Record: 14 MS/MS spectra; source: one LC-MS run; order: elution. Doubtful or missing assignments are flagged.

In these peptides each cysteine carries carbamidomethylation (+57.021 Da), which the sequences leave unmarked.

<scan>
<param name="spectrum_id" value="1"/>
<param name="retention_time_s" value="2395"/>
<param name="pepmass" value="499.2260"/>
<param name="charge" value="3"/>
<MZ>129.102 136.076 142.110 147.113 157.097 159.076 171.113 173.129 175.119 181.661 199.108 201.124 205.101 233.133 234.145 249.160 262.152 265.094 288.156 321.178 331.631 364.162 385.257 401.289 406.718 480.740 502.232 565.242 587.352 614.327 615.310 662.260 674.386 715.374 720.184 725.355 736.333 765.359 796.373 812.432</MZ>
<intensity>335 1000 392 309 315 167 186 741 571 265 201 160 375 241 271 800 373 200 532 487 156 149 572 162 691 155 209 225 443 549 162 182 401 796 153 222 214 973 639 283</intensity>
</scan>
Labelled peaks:
y1	175.119
y3	401.289
y5	587.352
y6	674.386
b5	662.260
b5++	331.631
Sequence: M(ox)RDQDCSGELLR
Certainty: probable, 90%
Calculated monoisotopic mass: 1494.6555 Da; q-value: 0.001
Probable co-eluting peptide: DAPTGGDPLR, 2+, precursor 499.75. Ions: y3 385.257, y6 614.327, y7 715.374, y8 812.432

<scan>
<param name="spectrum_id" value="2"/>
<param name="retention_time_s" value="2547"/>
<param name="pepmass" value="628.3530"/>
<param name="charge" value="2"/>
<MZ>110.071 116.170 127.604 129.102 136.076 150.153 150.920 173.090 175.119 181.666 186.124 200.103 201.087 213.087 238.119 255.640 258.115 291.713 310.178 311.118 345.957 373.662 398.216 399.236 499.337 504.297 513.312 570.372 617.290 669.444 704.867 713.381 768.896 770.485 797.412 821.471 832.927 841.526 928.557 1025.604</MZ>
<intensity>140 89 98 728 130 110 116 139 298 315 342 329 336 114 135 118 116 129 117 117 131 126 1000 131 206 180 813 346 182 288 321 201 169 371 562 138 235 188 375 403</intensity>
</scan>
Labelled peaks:
y1	175.119
y4	499.337
y5	570.372
y6	669.444
y7	770.485
y8	841.526
y9	928.557
y10	1025.604
y10++	513.312
y10-H2O++	504.297
b2-H2O	213.087
Sequence: (ac)-STPSATVAPVKR
Certainty: confident, 99%
Calculated monoisotopic mass: 1254.6932 Da; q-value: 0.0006

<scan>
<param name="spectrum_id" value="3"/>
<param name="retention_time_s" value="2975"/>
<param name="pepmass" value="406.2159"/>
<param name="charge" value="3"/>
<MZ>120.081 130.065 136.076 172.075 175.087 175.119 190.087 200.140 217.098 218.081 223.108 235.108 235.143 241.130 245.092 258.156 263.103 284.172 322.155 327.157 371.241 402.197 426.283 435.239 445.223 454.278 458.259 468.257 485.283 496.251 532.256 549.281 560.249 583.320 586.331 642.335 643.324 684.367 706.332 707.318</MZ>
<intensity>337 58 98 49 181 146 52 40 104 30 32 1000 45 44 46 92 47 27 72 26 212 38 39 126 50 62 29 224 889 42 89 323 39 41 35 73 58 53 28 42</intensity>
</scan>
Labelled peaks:
y2	284.172
y5	583.320
y6	684.367
imm(Y)	136.076
Sequence: NGVYVTGLEHK
Certainty: probable, 90%
Calculated monoisotopic mass: 1215.6248 Da; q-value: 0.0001

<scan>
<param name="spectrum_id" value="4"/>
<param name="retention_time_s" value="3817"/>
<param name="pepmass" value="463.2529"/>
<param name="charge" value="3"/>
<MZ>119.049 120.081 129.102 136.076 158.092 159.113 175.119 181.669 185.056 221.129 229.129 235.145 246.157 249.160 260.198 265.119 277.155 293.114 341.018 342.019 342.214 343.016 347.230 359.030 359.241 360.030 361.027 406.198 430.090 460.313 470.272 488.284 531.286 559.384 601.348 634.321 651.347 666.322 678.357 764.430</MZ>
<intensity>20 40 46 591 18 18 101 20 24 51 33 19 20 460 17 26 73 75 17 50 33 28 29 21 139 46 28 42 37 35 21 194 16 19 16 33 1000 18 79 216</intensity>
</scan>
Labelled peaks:
y2	260.198
y3	347.230
y4	460.313
y5	559.384
y1-H2O	129.102
Sequence: DDAKGPSASVLSLK
Certainty: probable, 90%
Calculated monoisotopic mass: 1386.7355 Da; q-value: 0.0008
Probable co-eluting peptide: YLYEIAR, 2+, precursor 464.25. Ions: y1 175.119, y2 246.157, b2 277.155, y3 359.241, y4 488.284, y5 651.347, y6 764.430

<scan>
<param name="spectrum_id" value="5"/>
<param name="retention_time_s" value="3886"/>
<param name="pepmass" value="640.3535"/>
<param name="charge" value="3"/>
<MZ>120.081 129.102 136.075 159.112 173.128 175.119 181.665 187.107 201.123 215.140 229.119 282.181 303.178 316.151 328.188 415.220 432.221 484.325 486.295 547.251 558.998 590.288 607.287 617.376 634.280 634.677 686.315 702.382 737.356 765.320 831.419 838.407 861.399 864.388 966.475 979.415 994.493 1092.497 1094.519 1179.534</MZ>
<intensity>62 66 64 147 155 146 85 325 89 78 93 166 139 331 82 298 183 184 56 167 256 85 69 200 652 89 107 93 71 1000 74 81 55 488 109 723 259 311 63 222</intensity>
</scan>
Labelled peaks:
y1	175.119
y8++	484.325
y10++	617.376
y14+++	558.998
b6	686.315
precursor-NH3+++	634.677
Sequence: EDGRLDHELRPVIITR
Certainty: possible, 60%
Could also be: anything else (possible, 40%)

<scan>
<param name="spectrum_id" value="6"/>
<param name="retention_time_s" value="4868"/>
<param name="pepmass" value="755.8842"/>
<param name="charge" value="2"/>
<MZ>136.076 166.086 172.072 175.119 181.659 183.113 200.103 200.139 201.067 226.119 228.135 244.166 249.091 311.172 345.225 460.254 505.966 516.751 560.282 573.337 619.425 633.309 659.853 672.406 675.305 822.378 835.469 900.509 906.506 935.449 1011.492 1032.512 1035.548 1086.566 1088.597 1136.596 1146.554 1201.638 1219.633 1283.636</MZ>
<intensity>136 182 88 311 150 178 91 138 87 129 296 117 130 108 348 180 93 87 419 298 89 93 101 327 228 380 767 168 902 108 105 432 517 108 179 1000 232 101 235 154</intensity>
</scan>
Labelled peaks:
y1	175.119
y3	345.225
y4	460.254
y5	573.337
y6	672.406
y7	835.469
y8	906.506
y9	1035.548
y10	1136.596
y11	1283.636
b3	228.135
y11-CH4SO	1219.633
y11-H2O++	633.309
b4-CH4SO	311.172
a3	200.139
internal M(ox)T	249.091
imm(Y)	136.076
Sequence: GAVM(ox)TEAYVIDAVR
Certainty: confident, 99%
Calculated monoisotopic mass: 1509.7497 Da; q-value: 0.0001

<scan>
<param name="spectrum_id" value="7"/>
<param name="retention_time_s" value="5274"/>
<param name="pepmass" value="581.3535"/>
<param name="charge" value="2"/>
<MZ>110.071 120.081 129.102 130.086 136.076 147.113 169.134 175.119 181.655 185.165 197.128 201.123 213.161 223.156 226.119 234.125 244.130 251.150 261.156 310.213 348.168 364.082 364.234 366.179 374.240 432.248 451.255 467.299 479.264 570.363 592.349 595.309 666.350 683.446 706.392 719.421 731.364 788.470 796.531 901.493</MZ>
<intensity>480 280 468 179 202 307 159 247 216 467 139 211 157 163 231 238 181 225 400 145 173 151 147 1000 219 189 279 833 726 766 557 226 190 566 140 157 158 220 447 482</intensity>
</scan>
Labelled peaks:
y1	147.113
y2	261.156
y3	374.240
y5	570.363
y6	683.446
y7	796.531
y8++	467.299
b3	366.179
b4	479.264
b5	592.349
b7	788.470
y1-H2O	129.102
y1-NH3	130.086
y2-NH3	244.130
b3-H2O	348.168
a2	201.123
internal PV-CO	169.134
internal VL-CO	185.165
internal PV	197.128
internal VL	213.161
internal LH-CO	223.156
internal LH	251.150
internal IPV	310.213
internal LHI	364.234
imm(H)	110.071
Sequence: DLHIIPVLNK
Certainty: confident, 99%
Calculated monoisotopic mass: 1160.6917 Da; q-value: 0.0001

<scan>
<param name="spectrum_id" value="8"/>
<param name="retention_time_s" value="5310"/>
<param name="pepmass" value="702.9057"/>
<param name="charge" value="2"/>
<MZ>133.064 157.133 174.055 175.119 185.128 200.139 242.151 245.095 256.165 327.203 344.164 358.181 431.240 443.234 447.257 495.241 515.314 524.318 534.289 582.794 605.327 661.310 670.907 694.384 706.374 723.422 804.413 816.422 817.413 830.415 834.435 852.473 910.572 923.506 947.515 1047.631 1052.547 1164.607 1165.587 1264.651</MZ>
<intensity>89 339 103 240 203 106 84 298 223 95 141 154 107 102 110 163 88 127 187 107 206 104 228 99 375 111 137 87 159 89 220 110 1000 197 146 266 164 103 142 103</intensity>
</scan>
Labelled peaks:
y1	175.119
y8	910.572
y9	1047.631
y9++	524.318
b2	245.095
b3	358.181
b4	495.241
y9-H2O++	515.314
b4-CH4SO	431.240
precursor-CH4SO++	670.907
Sequence: M(ox)PLHPVAIELLR
Certainty: probable, 90%
Calculated monoisotopic mass: 1403.7959 Da; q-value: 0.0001

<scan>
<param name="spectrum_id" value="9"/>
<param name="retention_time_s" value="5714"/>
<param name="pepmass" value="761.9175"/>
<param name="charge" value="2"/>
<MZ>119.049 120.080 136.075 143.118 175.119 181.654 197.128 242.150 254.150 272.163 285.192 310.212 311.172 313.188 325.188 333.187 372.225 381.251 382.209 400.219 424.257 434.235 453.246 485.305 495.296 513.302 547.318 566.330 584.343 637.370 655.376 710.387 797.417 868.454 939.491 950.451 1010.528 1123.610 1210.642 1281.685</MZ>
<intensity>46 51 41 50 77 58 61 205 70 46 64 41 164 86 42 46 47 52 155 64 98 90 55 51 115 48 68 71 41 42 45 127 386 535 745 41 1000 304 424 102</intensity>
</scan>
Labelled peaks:
y1	175.119
y3	333.187
y4	434.235
y5	547.318
y6	710.387
y7	797.417
y8	868.454
y9	939.491
y10	1010.528
y11	1123.610
y12	1210.642
y13	1281.685
b3	242.150
b4	313.188
b5	400.219
b6	513.302
b7	584.343
b8	655.376
b5-H2O	382.209
b6-H2O	495.296
b7-H2O	566.330
b8-H2O	637.370
a4	285.192
a5	372.225
a6	485.305
internal LAS-H2O	254.150
internal LAS	272.163
imm(Y)	136.075
Sequence: AGLASLAAASYLTTGR
Certainty: confident, 99%
Calculated monoisotopic mass: 1521.8151 Da; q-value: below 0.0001

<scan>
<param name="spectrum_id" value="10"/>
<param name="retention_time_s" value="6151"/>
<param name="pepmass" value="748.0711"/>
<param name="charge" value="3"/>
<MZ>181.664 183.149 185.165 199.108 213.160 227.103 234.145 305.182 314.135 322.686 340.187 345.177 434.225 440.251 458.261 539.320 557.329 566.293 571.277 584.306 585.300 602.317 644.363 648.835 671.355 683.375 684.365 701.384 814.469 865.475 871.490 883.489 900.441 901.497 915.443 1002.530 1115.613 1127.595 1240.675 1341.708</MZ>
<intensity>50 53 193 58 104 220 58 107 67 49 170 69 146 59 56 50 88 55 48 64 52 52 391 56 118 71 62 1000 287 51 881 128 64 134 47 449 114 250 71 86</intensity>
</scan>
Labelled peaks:
y2	234.145
y3	305.182
y4	434.225
y6++	322.686
y9	871.490
y10	1002.530
y11	1115.613
y13	1341.708
y13++	671.355
b2	213.160
b5	458.261
b6	557.329
b7	644.363
b8	701.384
b9	814.469
b10	901.497
b12	1127.595
b13	1240.675
b5-H2O	440.251
b6-H2O	539.320
b8-H2O	683.375
b10-H2O	883.489
a2	185.165
internal PE-CO	199.108
internal PE	227.103
internal SPE	314.135
internal PEI	340.187
internal VSTG	345.177
Sequence: IVSTGVSGLSPEIMGLGPIEASK
Certainty: confident, 99%
Calculated monoisotopic mass: 2241.1926 Da; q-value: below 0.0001

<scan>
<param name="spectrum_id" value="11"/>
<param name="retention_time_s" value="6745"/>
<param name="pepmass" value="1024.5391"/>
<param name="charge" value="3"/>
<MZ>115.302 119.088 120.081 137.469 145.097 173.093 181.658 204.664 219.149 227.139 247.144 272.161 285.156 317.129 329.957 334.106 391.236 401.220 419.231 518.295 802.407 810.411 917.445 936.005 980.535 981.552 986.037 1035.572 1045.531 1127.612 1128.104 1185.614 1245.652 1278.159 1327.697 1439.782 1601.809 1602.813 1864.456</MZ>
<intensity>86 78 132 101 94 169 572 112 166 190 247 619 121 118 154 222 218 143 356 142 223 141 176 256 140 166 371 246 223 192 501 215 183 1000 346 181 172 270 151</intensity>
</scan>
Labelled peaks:
y8	802.407
y9	917.445
y10	1045.531
y12	1245.652
y16	1601.809
y19++	936.005
y23++	1127.612
b2	173.093
b3	272.161
b4	419.231
b5	518.295
b4-H2O	401.220
a2	145.097
a4	391.236
internal VGQ	285.156
imm(F)	120.081
y23++ isotope	1128.104
y16 isotope	1602.813
Sequence: TAVFVGQDGQVVGVLAVADTVKDDAADVVGR
Certainty: probable, 90%
Calculated monoisotopic mass: 3070.5935 Da; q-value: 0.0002

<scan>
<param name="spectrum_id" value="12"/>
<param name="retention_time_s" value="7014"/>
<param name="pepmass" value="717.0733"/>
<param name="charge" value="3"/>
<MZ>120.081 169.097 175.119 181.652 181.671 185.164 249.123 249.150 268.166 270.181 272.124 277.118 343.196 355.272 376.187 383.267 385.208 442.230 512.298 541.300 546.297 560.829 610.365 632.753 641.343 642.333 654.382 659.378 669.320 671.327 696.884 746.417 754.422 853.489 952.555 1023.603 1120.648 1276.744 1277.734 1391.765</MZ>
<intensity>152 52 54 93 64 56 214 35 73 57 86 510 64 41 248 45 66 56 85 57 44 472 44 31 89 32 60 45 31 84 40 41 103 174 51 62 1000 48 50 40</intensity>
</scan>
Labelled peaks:
y1	175.119
y4	512.298
y5	641.343
y6	754.422
y7	853.489
y8	952.555
y9	1023.603
y10	1120.648
y10++	560.829
y11++	610.365
y12	1276.744
y13	1391.765
b2	277.118
b3	376.187
b5	546.297
b6	659.378
a2	249.123
internal PA	169.097
internal VPA	268.166
internal VLG	270.181
internal VDG	272.124
internal VLGL	383.267
internal GLVD	385.208
imm(F)	120.081
Sequence: FEVLGLVDGVPAVVLEHVTR
Certainty: confident, 99%
Calculated monoisotopic mass: 2148.1943 Da; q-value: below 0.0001

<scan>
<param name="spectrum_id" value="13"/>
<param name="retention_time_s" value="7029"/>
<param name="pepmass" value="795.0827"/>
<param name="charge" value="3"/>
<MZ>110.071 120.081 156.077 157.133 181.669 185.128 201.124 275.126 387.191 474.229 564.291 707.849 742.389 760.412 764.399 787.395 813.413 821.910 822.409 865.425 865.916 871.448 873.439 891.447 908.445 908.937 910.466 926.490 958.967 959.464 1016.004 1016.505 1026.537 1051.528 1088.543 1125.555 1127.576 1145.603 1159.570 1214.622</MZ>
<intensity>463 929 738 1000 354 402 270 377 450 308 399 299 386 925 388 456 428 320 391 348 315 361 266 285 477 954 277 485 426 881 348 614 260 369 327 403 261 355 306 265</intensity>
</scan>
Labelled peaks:
y4	474.229
y7	787.395
y10	1088.543
y11	1159.570
y14++	742.389
y18++	926.490
imm(F)	120.081
Sequence: VFDGIPLGTPQVAGMIAELSPDR
Certainty: probable, 90%
Calculated monoisotopic mass: 2382.2253 Da; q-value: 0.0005
Probable co-eluting peptide: ALSDLANQLFALTSSDIEASTHQPVTGLHH, 4+, precursor 794.15. Ions: y1 156.077, b2 185.128, b4 387.191, y5 564.291, y7 760.412, b8 813.413

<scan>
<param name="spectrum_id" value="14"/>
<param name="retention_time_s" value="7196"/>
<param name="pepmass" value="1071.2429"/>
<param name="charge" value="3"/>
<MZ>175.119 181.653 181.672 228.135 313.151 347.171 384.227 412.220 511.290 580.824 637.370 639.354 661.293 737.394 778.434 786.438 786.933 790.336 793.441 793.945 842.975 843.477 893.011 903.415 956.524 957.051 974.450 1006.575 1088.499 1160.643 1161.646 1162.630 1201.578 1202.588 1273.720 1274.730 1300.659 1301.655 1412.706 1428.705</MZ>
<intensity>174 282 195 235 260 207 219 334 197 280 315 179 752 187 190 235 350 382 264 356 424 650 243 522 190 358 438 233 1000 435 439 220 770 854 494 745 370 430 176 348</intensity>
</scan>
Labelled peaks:
y1	175.119
y3	347.171
y6	661.293
y7	790.336
y8	903.415
y9	974.450
y10	1088.499
y11	1201.578
y12	1300.659
y13	1428.705
b11	1160.643
b11++	580.824
b12	1273.720
b12++	637.370
b15++	793.441
b16++	842.975
b18++	956.524
b8-H2O	778.434
internal VQ	228.135
internal PTN	313.151
internal PTNV	412.220
internal PTNVV	511.290
b15++ isotope	793.945
b16++ isotope	843.477
b11 isotope	1161.646
y11 isotope	1202.588
b12 isotope	1274.730
y12 isotope	1301.655
Sequence: IPSGVQITHLNLPTNVVQVLNALEGQEGDR
Certainty: probable, 90%
Calculated monoisotopic mass: 3210.6997 Da; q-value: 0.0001

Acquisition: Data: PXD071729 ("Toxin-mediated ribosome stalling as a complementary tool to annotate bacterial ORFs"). Source species: Mycobacterium tuberculosis H37Rv. Proteins were cut into peptides with trypsin. Note that the instrument was Orbitrap Eclipse.